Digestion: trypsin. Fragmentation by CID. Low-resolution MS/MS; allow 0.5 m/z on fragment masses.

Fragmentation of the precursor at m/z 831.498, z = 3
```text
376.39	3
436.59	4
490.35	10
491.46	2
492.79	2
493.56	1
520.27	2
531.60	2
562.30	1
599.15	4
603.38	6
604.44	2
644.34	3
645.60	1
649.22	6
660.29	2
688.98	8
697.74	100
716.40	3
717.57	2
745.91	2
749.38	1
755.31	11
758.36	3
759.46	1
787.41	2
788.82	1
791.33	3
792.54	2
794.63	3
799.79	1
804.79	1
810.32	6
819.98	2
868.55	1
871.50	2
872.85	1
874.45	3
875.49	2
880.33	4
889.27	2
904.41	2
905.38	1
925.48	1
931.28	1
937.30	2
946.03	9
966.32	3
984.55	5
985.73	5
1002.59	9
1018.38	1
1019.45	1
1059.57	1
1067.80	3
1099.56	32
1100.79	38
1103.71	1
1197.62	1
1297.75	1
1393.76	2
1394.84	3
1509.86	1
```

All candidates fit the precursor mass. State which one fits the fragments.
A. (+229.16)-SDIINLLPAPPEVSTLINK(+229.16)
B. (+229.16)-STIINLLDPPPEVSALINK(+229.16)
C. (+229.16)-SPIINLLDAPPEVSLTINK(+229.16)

Selected: B, (+229.16)-STIINLLDPPPEVSALINK(+229.16).

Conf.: 99%
Peaks accounted for: 490.35 (y2), 491.46 (y2 13C), 603.38 (y3), 604.44 (y3 13C), 644.34 (b4), 697.74 (y11++), 716.40 (y4), 745.91 (y12-H2O++), 755.31 (y12++), 758.36 (b5), 759.46 (b5 13C), 871.50 (b6), 874.45 (y6), 875.49 (y6 13C), 946.03 (b16++), 984.55 (b7), 1099.56 (b8), 1393.76 (y11)